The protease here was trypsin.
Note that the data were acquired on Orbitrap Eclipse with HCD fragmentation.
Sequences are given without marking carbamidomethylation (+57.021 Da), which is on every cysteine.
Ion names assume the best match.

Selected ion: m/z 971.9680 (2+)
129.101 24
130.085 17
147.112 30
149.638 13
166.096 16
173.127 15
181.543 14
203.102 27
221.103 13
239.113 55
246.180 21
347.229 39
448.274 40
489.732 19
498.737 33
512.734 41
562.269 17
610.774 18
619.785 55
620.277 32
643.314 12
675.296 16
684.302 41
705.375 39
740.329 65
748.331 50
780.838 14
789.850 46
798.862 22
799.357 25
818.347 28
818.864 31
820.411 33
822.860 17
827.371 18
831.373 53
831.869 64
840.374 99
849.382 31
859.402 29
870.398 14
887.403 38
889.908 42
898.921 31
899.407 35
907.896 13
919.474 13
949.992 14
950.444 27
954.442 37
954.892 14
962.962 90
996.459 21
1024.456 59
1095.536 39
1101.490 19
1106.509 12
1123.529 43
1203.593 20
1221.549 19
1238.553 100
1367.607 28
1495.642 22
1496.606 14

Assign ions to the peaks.
mz,ion
129.10,y1-H2O
130.09,y1-NH3
147.11,y1
203.10,TT internal
221.10,b2-H2O
239.11,b2
246.18,y2
347.23,y3
448.27,y4
512.73,b8²⁺
562.27,b9²⁺
610.77,b10-H2O²⁺
619.79,b10²⁺
675.30,b11-H2O²⁺
684.30,b11²⁺
705.38,y6
740.33,b6
748.33,b12²⁺
789.85,b13-H2O²⁺
798.86,b13²⁺
799.36,b13²⁺ M+1
820.41,y7
840.37,b14-H2O²⁺
849.38,b14²⁺
859.40,a7
887.40,b7
889.91,b15-H2O²⁺
898.92,b15²⁺
919.47,y8
962.96,p-H2O²⁺
996.46,a8
1024.46,b8
1095.54,a9
1106.51,b9-NH3
1123.53,b9
1203.59,y10
1221.55,b10-NH3
1238.55,b10
1367.61,b11
1495.64,b12

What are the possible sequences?
HTTERDFHVDEQTTVK, probability 99%

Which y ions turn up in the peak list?
y1, y2, y3, y4, y6, y7, y8 and y10.

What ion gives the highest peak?
The identity of the m/z 1238.553 peak is b10: the first 10 residues (HTTERDFHVD), charge 1+.

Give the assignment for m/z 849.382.
The ion at m/z 849.382 is b14²⁺, corresponding to the first 14 residues (HTTERDFHVDEQTT), charge 2+.

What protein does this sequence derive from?
Alpha-1-antiproteinase (SERPINA1, P34955, Bos taurus), residues 224 to 239.